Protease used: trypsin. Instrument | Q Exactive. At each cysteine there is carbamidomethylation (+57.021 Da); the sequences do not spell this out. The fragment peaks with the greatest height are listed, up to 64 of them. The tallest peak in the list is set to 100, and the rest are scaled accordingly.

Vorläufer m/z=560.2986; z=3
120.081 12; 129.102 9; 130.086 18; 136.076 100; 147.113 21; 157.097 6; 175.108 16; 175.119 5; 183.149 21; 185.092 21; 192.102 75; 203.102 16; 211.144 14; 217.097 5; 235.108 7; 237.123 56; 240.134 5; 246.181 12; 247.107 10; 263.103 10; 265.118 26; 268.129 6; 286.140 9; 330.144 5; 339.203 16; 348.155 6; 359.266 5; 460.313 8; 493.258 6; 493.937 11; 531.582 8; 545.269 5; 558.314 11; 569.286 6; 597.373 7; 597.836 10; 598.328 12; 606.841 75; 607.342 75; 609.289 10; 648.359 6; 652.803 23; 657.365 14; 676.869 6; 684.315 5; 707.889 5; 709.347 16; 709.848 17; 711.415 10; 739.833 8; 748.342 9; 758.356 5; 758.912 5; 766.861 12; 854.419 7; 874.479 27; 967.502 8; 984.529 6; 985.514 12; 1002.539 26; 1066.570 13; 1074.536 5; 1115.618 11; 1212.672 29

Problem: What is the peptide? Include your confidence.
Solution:
- YTTTPLQYNHTLVK - near certain, 99%

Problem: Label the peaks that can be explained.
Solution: immonium Y at 136.08; y10++ 13C at 607.34; y10++ at 606.84; a2 at 237.12; y10 at 1212.67; y7 at 874.48; b2 at 265.12; y8 at 1002.54; internal-PL-CO at 183.15; y1 at 147.11; internal-TT-H2O at 185.09; y1-NH3 at 130.09; internal-PLQ at 339.20; internal-TT at 203.10; internal-TT-CO at 175.11; internal-PL at 211.14; y11++ at 657.37; y8-NH3 at 985.51; y2 at 246.18; y10-NH3++ at 598.33; y9 at 1115.62; y9++ at 558.31; y10-H2O++ at 597.84; y6 at 711.42; b2-H2O at 247.11; y1-H2O at 129.10; y4 at 460.31; y5 at 597.37; y11-H2O++ at 648.36; b3-H2O at 348.16; y8-H2O at 984.53; y8-NH3++ at 493.26; y12++ at 707.89; y3 at 359.27

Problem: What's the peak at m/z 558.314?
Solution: m/z 558.314 corresponds to y9++, i.e. the last 9 residues (LQYNHTLVK), charge 2+.

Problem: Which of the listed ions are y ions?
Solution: y1, y2, y3, y4, y5, y6, y7, y8, y9, y10, y11 and y12.

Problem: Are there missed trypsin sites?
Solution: None were missed.